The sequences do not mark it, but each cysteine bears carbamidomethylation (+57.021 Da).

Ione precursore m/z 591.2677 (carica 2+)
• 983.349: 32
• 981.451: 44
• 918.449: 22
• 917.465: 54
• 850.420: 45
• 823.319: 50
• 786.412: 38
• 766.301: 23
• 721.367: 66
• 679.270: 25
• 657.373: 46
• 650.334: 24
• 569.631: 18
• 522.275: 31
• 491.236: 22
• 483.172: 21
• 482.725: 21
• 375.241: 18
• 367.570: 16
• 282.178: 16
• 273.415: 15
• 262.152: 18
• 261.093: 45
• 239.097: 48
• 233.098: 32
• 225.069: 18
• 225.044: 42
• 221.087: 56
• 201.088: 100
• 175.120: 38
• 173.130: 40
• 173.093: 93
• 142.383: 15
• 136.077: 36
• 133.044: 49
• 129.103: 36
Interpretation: AEMEAQM(ox)LSR (high)
Mods: oxidation on M7
Formula: C46H80N14O18S2
Monoisotopic mass: 1180.5216 Da
Share of listed intensity explained: 46%
Measured neutral mass: 1180.521 Da
Order taken from the database: A1-E2
Matched peaks: {"y1": 175.120, "y2": 262.152, "y3": 375.241, "y4": 522.275, "y5": 650.334, "y6": 721.367, "y7": 850.420, "y8": 981.451, "y8++": 491.236, "b2": 201.088, "y6-CH4SO": 657.373, "y7-CH4SO": 786.412, "y8-NH3++": 482.725, "a2": 173.093}

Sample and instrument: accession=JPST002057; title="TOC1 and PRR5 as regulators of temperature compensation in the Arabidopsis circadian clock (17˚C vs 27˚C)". Sample species: Arabidopsis thaliana. The study asks how the Arabidopsis circadian clock keeps a near-24 h period across ambient temperatures, focusing on the clock repressors TOC1 and PRR5 and their temperature-dependent ubiquitination and degradation by the E3 ligase LKP2. The protease here was trypsin. Acquired on Orbitrap Exploris 480 with HCD.